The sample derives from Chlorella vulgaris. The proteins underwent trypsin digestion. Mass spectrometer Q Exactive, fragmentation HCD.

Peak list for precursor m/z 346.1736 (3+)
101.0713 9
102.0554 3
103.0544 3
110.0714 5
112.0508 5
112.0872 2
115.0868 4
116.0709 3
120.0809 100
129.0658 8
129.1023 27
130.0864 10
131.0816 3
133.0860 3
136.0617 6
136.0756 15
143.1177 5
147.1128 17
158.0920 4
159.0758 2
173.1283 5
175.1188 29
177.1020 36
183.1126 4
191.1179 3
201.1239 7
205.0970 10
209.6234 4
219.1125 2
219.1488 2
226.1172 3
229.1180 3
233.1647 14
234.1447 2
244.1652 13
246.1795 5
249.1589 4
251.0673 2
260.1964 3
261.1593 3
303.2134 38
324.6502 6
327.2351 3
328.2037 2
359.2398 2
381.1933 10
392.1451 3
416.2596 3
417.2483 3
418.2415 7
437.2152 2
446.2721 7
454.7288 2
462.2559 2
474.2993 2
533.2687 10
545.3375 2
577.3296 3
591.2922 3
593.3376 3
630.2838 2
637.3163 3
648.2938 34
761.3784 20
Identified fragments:
- 175.1188: y1
- 303.2134: y2
- 418.2415: y3
- 209.6234: y3^2+
- 533.2687: y4
- 648.2938: y5
- 324.6502: y5^2+
- 761.3784: y6
- 381.1933: y6^2+
- 454.7288: y7^2+
- 129.0658: b2
- 158.0920: y1-NH3
- 630.2838: y5-H2O
- 101.0713: a2
- 177.1020: internal GF-CO
- 201.1239: internal LD-CO
- 205.0970: internal GF
- 229.1180: internal LD
- 233.1647: internal FL-CO
- 261.1593: internal FL
- 112.0872: immonium R-NH3
- 120.0809: immonium F
Best match: AGFLDDDKR
Estimated confidence: 99%
Mods: none
Mass error: +0.4 ppm
Matched intensity: 64%
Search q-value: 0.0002
Order not fixed by the main ion series: A1-G2